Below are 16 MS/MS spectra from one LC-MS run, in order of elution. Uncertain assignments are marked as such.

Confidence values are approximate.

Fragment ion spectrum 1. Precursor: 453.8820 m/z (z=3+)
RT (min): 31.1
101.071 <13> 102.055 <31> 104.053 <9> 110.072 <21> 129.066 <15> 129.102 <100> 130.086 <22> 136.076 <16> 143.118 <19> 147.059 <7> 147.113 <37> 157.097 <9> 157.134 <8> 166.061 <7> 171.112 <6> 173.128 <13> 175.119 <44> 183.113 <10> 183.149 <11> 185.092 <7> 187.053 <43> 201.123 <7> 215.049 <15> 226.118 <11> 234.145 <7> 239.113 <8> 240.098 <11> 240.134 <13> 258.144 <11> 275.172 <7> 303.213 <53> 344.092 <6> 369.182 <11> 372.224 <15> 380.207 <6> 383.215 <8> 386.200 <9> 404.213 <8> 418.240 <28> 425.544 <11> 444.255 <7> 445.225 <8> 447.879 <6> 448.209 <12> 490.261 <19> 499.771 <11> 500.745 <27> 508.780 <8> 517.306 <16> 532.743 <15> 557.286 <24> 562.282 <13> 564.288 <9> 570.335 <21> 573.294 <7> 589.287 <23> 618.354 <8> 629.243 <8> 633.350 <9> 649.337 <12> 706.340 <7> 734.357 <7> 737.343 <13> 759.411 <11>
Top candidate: C[Pyro-carbamidomethyl]AEEKNQVDKR 75%
Peak annotations:
imm. Q	101.071
imm. E	102.055
y1	175.119
a2	187.053
b2	215.049
y2	303.213
b3	344.092
y6++	380.207
y3	418.240
y7++	444.255
precursor-H2O+++	447.879
precursor-NH3+++	448.209
y8-H2O++	499.771
y8++	508.780
y4	517.306
y9-H2O++	564.288
y9++	573.294
y6	759.411

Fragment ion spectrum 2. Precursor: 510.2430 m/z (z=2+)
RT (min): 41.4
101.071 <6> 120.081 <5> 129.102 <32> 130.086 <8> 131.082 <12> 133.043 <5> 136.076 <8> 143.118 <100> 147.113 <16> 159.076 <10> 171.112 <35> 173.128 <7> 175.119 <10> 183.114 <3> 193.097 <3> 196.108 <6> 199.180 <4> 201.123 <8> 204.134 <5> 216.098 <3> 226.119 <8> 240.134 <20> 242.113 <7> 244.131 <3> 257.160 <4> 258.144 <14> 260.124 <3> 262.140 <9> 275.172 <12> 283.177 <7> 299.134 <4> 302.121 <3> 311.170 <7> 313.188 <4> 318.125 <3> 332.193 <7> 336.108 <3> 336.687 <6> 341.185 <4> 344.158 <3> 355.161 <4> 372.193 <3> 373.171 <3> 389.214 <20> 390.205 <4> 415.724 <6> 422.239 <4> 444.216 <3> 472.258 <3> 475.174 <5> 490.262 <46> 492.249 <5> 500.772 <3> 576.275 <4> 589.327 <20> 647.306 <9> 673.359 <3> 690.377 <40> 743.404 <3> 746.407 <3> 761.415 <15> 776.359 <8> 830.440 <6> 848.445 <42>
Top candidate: [Formyl]-SKEAWDAGK 85%
Elemental formula: C44H66N12O16 | Monoisotopic mass: 1018.4720 Da | Mass error: -0.5 ppm | Share of listed intensity explained: 21% | Organism: Mus musculus
Peak annotations:
y1-H2O	129.102
y1-NH3	130.086
y1	147.113
y2	204.134
b2-H2O	226.119
b2	244.131
y3-H2O	257.160
y3-NH3	258.144
y3	275.172
b3-H2O	355.161
y4-H2O	372.193
b3	373.171
y4	390.205
b4	444.216
y5	576.275
y6	647.306
y7	776.359

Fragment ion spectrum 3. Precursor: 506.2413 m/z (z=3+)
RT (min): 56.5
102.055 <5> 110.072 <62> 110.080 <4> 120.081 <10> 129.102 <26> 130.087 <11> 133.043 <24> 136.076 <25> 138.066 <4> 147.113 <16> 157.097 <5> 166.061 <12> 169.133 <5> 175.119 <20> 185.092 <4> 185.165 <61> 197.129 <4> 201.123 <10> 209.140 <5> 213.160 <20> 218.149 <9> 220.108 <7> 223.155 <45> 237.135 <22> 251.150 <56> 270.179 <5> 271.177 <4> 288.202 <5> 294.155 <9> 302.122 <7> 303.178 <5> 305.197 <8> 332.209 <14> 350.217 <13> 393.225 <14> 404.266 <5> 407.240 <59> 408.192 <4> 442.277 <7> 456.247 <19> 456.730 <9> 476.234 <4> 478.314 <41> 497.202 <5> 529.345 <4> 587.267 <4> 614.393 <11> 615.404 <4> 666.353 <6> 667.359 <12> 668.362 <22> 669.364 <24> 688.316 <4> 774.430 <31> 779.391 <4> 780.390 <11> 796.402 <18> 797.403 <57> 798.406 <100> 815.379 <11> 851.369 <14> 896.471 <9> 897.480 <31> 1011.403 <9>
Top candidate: HLVGVC[Carbamidomethyl]YT[Dehydrated]EEEAK 45%; alternatively HLVGVC[Carbamidomethyl]YTE[Dehydrated]EEAK 25%; alternatively HLVGVC[Carbamidomethyl]YTEE[Dehydrated]EAK 10%; alternatively HLVGVC[Carbamidomethyl]YTEEE[Dehydrated]AK 10%
Organism: Mus musculus
Peak annotations (best match):
imm. E	102.055
imm. H	110.072
y1-H2O	129.102
y1-NH3	130.087
imm. C(cam)	133.043
imm. Y	136.076
y1	147.113
y2-NH3	201.123
y2	218.149
a2	223.155
b2	251.150
internal-LVG	270.179
b3-H2O	332.209
b3	350.217
b4	407.240
y4	476.234
y8-H2O++	497.202
y5-H2O	587.267
y6	688.316
y7	851.369
y8	1011.403

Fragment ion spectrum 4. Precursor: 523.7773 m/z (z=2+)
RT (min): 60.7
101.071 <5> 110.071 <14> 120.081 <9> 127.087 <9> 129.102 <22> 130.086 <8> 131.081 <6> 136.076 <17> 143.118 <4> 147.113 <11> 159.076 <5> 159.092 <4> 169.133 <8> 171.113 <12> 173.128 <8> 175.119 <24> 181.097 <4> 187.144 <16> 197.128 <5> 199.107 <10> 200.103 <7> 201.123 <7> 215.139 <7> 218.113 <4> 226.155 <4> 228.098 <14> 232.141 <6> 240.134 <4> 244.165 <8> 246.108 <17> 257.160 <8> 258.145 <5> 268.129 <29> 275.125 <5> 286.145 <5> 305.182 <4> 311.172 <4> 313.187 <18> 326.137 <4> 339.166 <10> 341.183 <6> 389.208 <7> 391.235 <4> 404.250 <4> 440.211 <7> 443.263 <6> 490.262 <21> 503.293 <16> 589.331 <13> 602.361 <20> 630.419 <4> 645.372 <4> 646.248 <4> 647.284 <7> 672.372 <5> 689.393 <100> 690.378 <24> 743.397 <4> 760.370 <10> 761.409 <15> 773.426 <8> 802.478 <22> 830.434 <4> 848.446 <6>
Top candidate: [Formyl]-GLSATVTGGQK 85%
Elemental formula: C43H75N13O17 | Monoisotopic mass: 1045.5404 Da | Mass error: -0.3 ppm | Share of listed intensity explained: 32% | Organism: Mus musculus
Peak annotations:
imm. Q	101.071
y1-H2O	129.102
y1-NH3	130.086
y1	147.113
a2	171.113
b2-H2O	181.097
b2	199.107
y2-H2O	257.160
a3	258.145
b3-H2O	268.129
b4-H2O	339.166
b5-H2O	440.211
y5	490.262
y6	589.331
y7-H2O	672.372
y7	690.378
y8-H2O	743.397
y8	761.409
y9-H2O	830.434
y9	848.446

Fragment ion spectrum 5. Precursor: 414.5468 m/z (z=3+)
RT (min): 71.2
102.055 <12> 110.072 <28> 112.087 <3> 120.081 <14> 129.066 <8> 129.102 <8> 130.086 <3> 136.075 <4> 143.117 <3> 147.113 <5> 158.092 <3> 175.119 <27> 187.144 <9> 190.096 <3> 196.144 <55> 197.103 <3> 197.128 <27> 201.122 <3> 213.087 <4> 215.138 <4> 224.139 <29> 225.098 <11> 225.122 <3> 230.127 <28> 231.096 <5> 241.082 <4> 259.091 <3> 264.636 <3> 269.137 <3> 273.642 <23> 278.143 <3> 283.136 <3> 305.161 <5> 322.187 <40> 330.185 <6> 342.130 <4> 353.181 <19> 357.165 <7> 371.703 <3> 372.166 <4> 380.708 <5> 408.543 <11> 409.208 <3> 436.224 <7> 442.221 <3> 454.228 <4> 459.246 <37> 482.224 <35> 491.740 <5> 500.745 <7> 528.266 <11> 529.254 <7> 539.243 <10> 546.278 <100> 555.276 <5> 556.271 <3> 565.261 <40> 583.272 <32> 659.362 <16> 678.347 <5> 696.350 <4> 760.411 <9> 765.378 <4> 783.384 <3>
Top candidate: QIEE[Dehydrated]TLSHFR 75%; alternatively QIEET[Dehydrated]LSHFR 5%; alternatively QIE[Dehydrated]ETLSHFR 5%
Organism: Mus musculus
Peak annotations (best match):
imm. E	102.055
imm. H	110.072
imm. R-NH3	112.087
imm. F	120.081
y1-NH3	158.092
y1	175.119
internal-TL-CO	187.144
internal-SH-CO	197.103
internal-TL-H2O	197.128
internal-LS	201.122
internal-E[Dehydrated]T	213.087
internal-TL	215.138
b2-H2O	224.139
internal-SH	225.098
b2-NH3	225.122
y3++	230.127
internal-EE[Dehydrated]	241.082
y4-H2O++	264.636
y4++	273.642
y2-NH3	305.161
y2	322.187
y5++	330.185
internal-EE[Dehydrated]T	342.130
b3-H2O	353.181
y6-H2O++	371.703
internal-SHF	372.166
y6++	380.708
precursor-H2O+++	408.543
y7++	436.224
y3-NH3	442.221
a4	454.228
y3	459.246
b4	482.224
y8-H2O++	491.740
y8++	500.745
y4-H2O	528.266
y4-NH3	529.254
y4	546.278
a5	555.276
b5-H2O	565.261
b5	583.272
y5	659.362
b6-H2O	678.347
b6	696.350
y6	760.411
b7-H2O	765.378
b7	783.384

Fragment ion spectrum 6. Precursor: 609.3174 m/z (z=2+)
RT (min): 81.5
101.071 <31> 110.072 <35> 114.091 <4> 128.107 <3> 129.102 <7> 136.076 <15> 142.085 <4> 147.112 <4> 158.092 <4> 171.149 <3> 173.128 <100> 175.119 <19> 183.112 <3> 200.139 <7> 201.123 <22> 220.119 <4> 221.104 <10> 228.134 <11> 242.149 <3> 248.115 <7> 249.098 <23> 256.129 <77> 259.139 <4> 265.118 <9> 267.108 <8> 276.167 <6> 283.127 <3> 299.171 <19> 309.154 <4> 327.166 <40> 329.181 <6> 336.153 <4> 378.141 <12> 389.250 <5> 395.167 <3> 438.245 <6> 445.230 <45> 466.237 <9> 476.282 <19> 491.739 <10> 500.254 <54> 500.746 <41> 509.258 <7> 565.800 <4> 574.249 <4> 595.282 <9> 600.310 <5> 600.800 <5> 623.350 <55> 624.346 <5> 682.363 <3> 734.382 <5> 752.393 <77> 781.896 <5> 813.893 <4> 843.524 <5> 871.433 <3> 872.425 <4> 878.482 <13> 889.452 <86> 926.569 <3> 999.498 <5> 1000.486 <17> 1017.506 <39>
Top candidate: SIQHEFSLTR 99%
Elemental formula: C53H84N16O17 | Monoisotopic mass: 1216.6200 Da | Mass error: +0.2 ppm | Share of listed intensity explained: 72% | Organism: Mus musculus | Termini: one end was not made by the enzyme
Peak annotations:
imm. Q	101.071
imm. H	110.072
y1-NH3	158.092
a2	173.128
y1	175.119
b2-H2O	183.112
b2	201.123
internal-IQ	242.149
internal-HE-H2O	249.098
y2-NH3	259.139
internal-HE	267.108
y2	276.167
b3	329.181
y3	389.250
internal-QHE	395.167
a4	438.245
y7++	445.230
b4	466.237
y4	476.282
y8-H2O++	500.254
y8-NH3++	500.746
y8++	509.258
y9++	565.800
b5	595.282
precursor-H2O++	600.310
precursor-NH3++	600.800
y5	623.350
y6-H2O	734.382
y6	752.393
y7-H2O	871.433
y7-NH3	872.425
y7	889.452
y8-H2O	999.498
y8-NH3	1000.486
y8	1017.506

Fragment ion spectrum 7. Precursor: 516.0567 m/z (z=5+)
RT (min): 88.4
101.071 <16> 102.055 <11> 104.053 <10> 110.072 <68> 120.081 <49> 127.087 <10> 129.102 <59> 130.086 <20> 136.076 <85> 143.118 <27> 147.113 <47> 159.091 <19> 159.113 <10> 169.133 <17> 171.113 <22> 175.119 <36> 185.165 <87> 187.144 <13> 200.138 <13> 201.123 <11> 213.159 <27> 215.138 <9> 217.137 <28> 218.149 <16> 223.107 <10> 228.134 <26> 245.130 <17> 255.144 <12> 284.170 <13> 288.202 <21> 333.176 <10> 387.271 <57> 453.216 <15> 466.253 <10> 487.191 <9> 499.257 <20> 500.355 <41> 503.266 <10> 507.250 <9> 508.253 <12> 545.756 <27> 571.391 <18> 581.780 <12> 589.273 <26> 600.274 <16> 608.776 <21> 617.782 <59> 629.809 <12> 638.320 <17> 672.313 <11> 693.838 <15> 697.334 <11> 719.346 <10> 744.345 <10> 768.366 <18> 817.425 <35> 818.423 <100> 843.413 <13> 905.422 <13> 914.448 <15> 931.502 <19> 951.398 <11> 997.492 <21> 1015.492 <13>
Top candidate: YSAVHWVATLNVGSGGAHASYYHK selected as M+1 99%
Elemental formula: C118H167N33O33 | Monoisotopic mass: 2574.2404 Da | Share of listed intensity explained: 39% | Organism: Mus musculus
Peak annotations:
imm. H	110.072
y1-H2O	129.102
y1-NH3	130.086
imm. Y	136.076
y1	147.113
imm. W	159.091
a2	223.107
y2	284.170
y7++	453.216
b9++	508.253
y10++	545.756
y11++	589.273
y12-H2O++	608.776
y12++	617.782
y5	697.334
b6	744.345
y6	768.366
b7	843.413
y7	905.422
b8	914.448
b9-H2O	997.492
b9	1015.492

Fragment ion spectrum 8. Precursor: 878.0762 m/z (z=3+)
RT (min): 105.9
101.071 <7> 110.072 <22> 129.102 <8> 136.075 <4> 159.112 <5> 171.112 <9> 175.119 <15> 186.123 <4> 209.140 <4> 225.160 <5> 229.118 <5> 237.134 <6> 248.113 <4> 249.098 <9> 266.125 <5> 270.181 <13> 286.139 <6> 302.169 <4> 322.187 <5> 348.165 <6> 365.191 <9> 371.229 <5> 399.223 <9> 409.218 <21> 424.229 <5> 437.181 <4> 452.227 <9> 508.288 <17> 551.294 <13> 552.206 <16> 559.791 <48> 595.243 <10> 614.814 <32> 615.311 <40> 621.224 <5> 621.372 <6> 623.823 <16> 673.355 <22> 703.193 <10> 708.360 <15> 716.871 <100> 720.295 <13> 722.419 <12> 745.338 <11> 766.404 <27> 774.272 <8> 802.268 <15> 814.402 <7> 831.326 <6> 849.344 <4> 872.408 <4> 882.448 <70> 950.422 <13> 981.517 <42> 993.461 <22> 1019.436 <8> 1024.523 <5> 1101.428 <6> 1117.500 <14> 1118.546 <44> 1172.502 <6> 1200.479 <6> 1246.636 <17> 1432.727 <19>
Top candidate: LGVEPSHDDC[Trioxidation]VSVQHVC[Carbamidomethyl]TIVSFR 90%
Elemental formula: C110H174N32O39S2 | Monoisotopic mass: 2631.2057 Da | Mass error: +0.4 ppm | Share of listed intensity explained: 74% | Organism: Mus musculus
Peak annotations:
imm. Q	101.071
imm. H	110.072
b2	171.112
y1	175.119
internal-HV-CO	209.140
internal-VE	229.118
internal-HV	237.134
internal-QH	266.125
b3	270.181
internal-GVE	286.139
y2	322.187
internal-VQH	365.191
a4	371.229
b4	399.223
y3	409.218
internal-PSHD	437.181
internal-SVQH	452.227
y4	508.288
internal-PSHDD	552.206
y9++	559.791
y10-H2O++	614.814
y10-NH3++	615.311
y5	621.372
y10++	623.823
y11++	673.355
internal-PSHDDC[Trioxidation]	703.193
y12-NH3++	708.360
y12++	716.871
y6	722.419
y13++	766.404
y7	882.448
b9	950.422
y8	981.517
y19++	1117.500
b11	1200.479
y10	1246.636
y12	1432.727

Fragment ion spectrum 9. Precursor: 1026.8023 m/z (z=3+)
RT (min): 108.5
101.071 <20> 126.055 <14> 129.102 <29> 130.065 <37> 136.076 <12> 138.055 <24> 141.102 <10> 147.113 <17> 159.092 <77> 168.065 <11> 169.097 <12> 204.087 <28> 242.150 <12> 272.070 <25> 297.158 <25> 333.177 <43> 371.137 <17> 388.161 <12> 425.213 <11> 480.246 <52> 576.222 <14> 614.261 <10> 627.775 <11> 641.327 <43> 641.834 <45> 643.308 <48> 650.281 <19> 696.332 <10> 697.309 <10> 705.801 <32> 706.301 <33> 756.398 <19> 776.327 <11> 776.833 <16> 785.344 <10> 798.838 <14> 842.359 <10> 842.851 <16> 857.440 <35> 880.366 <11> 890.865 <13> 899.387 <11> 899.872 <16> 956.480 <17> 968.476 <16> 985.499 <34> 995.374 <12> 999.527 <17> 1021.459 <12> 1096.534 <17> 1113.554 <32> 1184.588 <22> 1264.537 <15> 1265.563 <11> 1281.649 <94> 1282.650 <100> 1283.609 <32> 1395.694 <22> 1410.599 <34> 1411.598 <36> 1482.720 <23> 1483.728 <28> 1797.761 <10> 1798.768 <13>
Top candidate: no peptide assigned

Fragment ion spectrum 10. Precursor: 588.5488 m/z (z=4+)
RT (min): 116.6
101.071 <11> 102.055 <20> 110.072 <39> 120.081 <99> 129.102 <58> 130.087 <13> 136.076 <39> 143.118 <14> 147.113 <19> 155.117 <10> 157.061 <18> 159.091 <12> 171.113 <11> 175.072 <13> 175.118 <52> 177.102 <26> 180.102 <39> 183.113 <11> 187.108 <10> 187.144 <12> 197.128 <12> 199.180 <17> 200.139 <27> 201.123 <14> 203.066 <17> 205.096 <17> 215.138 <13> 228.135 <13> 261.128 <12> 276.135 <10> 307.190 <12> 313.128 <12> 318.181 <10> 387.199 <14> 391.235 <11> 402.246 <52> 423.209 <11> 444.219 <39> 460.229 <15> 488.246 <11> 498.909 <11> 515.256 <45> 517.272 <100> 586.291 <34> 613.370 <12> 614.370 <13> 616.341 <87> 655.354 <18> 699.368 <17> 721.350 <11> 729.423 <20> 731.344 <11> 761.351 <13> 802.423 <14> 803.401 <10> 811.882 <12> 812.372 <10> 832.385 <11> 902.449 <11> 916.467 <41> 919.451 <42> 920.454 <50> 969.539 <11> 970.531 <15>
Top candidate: [Formyl]-FHKFDEDEKGFITIVDVQR 35%
Peak annotations:
imm. Q	101.071
imm. E	102.055
imm. H	110.072
imm. F	120.081
y1	175.118
b2	313.128
internal-GFI	318.181
y3	402.246
b3-H2O	423.209
y4	517.272
y5	616.341
y6	729.423
b12++	761.351
b13++	811.882

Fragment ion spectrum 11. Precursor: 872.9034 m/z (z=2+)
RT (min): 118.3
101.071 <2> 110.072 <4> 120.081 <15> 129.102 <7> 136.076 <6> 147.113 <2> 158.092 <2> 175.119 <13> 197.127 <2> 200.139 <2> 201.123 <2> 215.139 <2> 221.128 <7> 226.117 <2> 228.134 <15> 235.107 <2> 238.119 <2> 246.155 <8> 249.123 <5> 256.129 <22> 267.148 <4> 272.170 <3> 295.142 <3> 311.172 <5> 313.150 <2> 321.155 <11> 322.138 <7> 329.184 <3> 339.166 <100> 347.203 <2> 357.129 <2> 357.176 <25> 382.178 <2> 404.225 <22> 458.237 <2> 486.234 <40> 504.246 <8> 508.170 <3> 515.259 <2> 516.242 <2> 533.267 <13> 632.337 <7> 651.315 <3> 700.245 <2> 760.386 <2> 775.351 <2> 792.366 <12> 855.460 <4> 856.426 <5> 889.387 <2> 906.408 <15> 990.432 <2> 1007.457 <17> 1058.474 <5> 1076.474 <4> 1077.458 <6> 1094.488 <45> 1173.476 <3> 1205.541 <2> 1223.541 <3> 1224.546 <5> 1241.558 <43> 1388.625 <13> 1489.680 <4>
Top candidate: [Formyl]-NITFFSTNC[Carbamidomethyl]VEGTAR 90%
Elemental formula: C74H113N21O26S | Monoisotopic mass: 1743.7886 Da | Mass error: +2.1 ppm | Share of listed intensity explained: 85% | Organism: Mus musculus
Peak annotations:
imm. F	120.081
y1-NH3	158.092
y1	175.119
internal-IT-H2O	197.127
internal-IT	215.139
internal-TF-CO	221.128
a2	228.134
internal-FS	235.107
b2-H2O	238.119
y2	246.155
internal-TF	249.123
b2	256.129
internal-FF-CO	267.148
internal-FF	295.142
a3	329.184
b3-H2O	339.166
y3	347.203
b3	357.176
internal-FFS	382.178
y4	404.225
b4-H2O	486.234
b4	504.246
y5-H2O	515.259
y5-NH3	516.242
y5	533.267
y6	632.337
b5	651.315
y7	792.366
y8-NH3	889.387
y8	906.408
y9-NH3	990.432
y9	1007.457
y10-H2O	1076.474
y10-NH3	1077.458
y10	1094.488
y11-H2O	1223.541
y11-H2O M+1	1224.546
y11	1241.558
y12	1388.625
y13	1489.680

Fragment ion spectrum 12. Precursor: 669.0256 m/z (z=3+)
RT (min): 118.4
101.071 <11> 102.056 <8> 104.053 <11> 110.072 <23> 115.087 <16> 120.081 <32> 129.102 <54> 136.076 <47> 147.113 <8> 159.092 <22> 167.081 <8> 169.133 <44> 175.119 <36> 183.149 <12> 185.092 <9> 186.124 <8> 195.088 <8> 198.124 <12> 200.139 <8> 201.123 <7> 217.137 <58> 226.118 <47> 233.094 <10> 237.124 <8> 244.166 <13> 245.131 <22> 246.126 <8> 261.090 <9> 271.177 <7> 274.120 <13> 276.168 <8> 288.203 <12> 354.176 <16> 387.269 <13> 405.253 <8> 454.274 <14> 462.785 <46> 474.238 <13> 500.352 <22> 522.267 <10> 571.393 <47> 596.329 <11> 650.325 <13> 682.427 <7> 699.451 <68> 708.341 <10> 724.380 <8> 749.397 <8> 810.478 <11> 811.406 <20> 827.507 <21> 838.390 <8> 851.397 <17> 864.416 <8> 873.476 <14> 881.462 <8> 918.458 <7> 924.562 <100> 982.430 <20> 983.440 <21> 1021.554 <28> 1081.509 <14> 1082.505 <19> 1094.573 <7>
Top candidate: IMESFKN[Deamidated]MVPQQALVIR 90%
Elemental formula: C89H149N23O25S2 | Monoisotopic mass: 2004.0536 Da | Mass error: +0.7 ppm | Share of listed intensity explained: 59%
Peak annotations:
imm. Q	101.071
imm. E	102.056
imm. M	104.053
imm. F	120.081
y1	175.119
internal-PQ-CO	198.124
a2	217.137
internal-PQ	226.118
internal-ME-CO	233.094
b2	245.131
internal-ME	261.090
y2-NH3	271.177
internal-FK	276.168
y2	288.203
internal-PQQ	354.176
y3	387.269
y8-NH3++	454.274
y8++	462.785
internal-KN[Deamidated]MV	474.238
y4	500.352
y5	571.393
y6-NH3	682.427
y6	699.451
y7-NH3	810.478
y7	827.507
b7	851.397
y8	924.562
b8	982.430
b8 M+1	983.440
b9	1081.509

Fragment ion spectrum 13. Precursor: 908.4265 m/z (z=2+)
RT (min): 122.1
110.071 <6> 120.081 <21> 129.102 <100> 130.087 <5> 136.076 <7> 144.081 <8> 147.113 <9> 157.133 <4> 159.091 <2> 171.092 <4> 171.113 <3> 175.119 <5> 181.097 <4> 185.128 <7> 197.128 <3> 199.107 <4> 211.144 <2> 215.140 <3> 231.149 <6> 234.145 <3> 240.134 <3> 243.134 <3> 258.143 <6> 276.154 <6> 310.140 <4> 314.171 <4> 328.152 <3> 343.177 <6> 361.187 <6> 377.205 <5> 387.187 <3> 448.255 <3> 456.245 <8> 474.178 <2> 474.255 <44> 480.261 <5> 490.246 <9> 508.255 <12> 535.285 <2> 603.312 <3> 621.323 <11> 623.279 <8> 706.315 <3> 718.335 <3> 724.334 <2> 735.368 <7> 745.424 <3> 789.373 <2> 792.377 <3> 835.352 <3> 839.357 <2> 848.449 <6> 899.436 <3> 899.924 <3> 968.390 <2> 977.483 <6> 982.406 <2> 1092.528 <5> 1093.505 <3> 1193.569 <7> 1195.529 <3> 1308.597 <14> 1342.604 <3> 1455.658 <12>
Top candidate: [Formyl]-GFKFDTDELNFPTEK 85%
Elemental formula: C83H118N18O28 | Monoisotopic mass: 1814.8363 Da | Mass error: +1.2 ppm | Share of listed intensity explained: 81% | Organism: Mus musculus
Peak annotations:
imm. F	120.081
y1-H2O	129.102
y1-NH3	130.087
y1	147.113
internal-PT-CO	171.113
internal-PT-H2O	181.097
internal-PT	199.107
internal-EL-CO	215.140
internal-EL	243.134
y2-H2O	258.143
y2	276.154
internal-PTE-H2O	310.140
internal-PTE	328.152
b3-H2O	343.177
b3	361.187
y3	377.205
y4-H2O	456.245
y4	474.255
a4	480.261
b4-H2O	490.246
b4	508.255
y5-H2O	603.312
y5	621.323
b5	623.279
b6-H2O	706.315
y6-NH3	718.335
b6	724.334
y6	735.368
y13++	792.377
b7	839.357
y7	848.449
precursor-NH3++	899.924
b8	968.390
y8	977.483
y9	1092.528
y10	1193.569
b10	1195.529
y11	1308.597
b11	1342.604
y12	1455.658

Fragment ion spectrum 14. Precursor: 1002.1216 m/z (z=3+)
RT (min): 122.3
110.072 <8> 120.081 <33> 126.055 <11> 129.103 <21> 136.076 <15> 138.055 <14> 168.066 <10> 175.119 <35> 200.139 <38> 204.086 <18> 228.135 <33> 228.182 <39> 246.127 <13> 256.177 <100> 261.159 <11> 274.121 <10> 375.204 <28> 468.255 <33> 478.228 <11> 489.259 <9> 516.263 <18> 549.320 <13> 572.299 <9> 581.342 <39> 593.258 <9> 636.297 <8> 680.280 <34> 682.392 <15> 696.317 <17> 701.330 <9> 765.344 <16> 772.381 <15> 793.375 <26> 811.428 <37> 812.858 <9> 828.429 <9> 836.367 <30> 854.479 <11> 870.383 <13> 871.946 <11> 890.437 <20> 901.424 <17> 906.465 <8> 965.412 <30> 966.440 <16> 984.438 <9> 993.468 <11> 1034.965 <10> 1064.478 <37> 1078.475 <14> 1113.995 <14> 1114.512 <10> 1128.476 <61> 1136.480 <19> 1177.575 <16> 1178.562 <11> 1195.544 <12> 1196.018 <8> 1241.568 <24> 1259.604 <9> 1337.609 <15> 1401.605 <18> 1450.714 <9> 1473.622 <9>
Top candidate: RVPDITEC[Trioxidation]KEGDVLC[Carbamidomethyl]IYEAEM[Oxidation]QWR 80%
Peak annotations:
b2-NH3++	120.081
imm. Y	136.076
y1	175.119
a2	228.182
internal-LC[Carbamidomethyl]-CO	246.127
b2	256.177
internal-LC[Carbamidomethyl]	274.121
b4	468.255
y3	489.259
y4-CH4SO	572.299
b5	581.342
y4	636.297
b6	682.392
b12++	696.317
y5	765.344
y6-CH4SO	772.381
b14-H2O++	793.375
b7	811.428
y6	836.367
y7-CH4SO	901.424
y7	965.412
y8-CH4SO	1064.478
y8	1128.476
y9	1241.568
y10	1401.605

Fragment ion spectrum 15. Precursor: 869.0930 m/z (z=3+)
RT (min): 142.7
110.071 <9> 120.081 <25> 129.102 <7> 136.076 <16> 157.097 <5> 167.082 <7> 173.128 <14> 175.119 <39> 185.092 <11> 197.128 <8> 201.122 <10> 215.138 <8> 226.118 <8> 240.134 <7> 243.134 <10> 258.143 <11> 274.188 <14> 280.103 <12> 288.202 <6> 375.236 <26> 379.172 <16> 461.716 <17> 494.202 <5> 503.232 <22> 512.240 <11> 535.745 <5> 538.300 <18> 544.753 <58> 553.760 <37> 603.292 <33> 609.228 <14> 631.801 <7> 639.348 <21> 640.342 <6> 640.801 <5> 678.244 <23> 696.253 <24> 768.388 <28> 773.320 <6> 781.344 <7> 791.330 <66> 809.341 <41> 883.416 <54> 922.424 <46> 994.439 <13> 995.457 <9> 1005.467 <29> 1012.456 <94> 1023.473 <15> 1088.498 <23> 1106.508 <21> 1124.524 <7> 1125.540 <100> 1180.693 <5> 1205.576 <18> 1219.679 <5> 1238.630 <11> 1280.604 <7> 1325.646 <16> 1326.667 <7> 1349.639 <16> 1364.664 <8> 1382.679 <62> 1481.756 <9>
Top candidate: [Formyl]-HNVDDSLLTTVGSLLEDETYTVR 70%
Peak annotations:
imm. H	110.071
internal-VG-CO	129.102
imm. Y	136.076
internal-VG	157.097
internal-SL-CO	173.128
y1	175.119
internal-LT-H2O	197.128
internal-SL	201.122
internal-LT	215.138
internal-TVG-H2O	240.134
internal-LE	243.134
internal-TVG	258.143
y2	274.188
b2	280.103
y3	375.236
b3	379.172
b8++	461.716
b4	494.202
b9-H2O++	503.232
b9++	512.240
y4	538.300
b10-H2O++	553.760
b11-H2O++	603.292
b5	609.228
b12-H2O++	631.801
y5	639.348
b12++	640.801
b6-H2O	678.244
b6	696.253
y6	768.388
a7	781.344
b7-H2O	791.330
b7	809.341
y7	883.416
b8	922.424
y8-H2O	994.439
b9-H2O	1005.467
y8	1012.456
b9	1023.473
b10-H2O	1106.508
b10	1124.524
y9	1125.540
b11-H2O	1205.576
y10	1238.630
b12	1280.604
y11	1325.646
b13-H2O	1349.639
y12-H2O	1364.664
y12	1382.679
y13	1481.756

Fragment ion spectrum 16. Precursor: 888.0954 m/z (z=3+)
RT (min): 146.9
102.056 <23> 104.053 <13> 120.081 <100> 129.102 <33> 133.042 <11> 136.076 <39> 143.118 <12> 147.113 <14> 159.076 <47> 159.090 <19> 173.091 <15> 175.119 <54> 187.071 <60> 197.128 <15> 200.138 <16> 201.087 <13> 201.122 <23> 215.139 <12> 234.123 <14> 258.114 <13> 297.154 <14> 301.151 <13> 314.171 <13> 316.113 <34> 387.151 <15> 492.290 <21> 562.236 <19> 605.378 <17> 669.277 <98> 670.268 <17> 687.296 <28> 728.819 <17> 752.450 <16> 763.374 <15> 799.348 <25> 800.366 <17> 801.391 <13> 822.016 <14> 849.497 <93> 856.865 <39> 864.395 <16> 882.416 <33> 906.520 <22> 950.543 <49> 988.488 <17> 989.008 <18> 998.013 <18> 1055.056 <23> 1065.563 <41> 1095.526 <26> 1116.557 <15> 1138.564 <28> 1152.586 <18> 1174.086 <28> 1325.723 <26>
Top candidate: DAEASNVLVGEVDFLDTPFIAFVR, carrying a calcium ion in place of two protons (+37.947 Da) at an undetermined site 90%
Organism: Mus musculus
Peak annotations:
imm. E	102.056
imm. F	120.081
a2	159.076
internal-AE-CO	173.091
y1	175.119
b2	187.071
internal-AE	201.087
internal-SNV	301.151
b3	316.113
b4	387.151
y4	492.290
y5	605.378
b7-H2O	669.277
b7-NH3	670.268
b7	687.296
y6	752.450
b8	800.366
y7	849.497
y15++	882.416
y8	950.543
y17++	988.488
y9	1065.563
y20++	1138.564
y21++	1174.086
y11	1325.723

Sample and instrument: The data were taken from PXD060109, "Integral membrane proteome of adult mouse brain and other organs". Organism(s): Mus musculus. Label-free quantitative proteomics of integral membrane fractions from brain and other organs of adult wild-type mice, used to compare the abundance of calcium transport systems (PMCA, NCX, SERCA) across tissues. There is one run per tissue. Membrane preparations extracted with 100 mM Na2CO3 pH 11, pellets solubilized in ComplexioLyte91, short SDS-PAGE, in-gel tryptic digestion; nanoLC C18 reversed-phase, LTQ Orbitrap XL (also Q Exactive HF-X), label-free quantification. Sample conditions: genotype: wild type; material: forebrain; extract: integral membrane fraction (carbonate-extracted); time: adult. Digestion: trypsin.